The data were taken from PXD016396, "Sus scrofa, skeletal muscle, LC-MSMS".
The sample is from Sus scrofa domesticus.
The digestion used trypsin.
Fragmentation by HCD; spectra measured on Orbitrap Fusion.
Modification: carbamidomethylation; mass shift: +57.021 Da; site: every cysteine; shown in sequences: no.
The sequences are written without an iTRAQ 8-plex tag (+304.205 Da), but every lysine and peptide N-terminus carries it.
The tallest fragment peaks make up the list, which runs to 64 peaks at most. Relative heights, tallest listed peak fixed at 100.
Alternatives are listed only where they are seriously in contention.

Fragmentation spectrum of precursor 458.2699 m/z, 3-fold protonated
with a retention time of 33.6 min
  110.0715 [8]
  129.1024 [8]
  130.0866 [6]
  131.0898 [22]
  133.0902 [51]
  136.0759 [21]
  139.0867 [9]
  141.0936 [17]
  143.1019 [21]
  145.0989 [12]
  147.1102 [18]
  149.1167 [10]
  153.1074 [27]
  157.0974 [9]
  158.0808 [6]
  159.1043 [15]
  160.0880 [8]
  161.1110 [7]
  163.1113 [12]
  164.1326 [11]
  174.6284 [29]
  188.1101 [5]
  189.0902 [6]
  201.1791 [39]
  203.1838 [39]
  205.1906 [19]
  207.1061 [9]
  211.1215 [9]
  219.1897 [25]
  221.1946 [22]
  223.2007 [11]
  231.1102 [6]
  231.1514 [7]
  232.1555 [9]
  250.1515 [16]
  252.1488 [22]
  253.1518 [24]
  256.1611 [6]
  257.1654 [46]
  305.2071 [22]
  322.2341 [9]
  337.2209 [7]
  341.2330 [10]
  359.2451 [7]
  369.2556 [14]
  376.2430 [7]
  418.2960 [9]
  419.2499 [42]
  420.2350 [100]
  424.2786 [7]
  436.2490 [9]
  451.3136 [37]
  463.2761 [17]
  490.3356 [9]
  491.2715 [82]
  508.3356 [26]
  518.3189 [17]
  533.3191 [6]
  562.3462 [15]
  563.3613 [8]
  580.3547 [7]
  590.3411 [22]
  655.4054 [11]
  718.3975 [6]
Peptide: DAVQFGK - 0.98
Modifications: only the fixed ones; Error: -6.8 ppm; Cleavages seen: 6 of 6; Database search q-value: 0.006
Identified fragments:
420.24	b1
451.31	y1
463.28	a2
491.27	b2
508.34	y2
562.35	a3
590.34	b3
655.41	y3
718.40	b4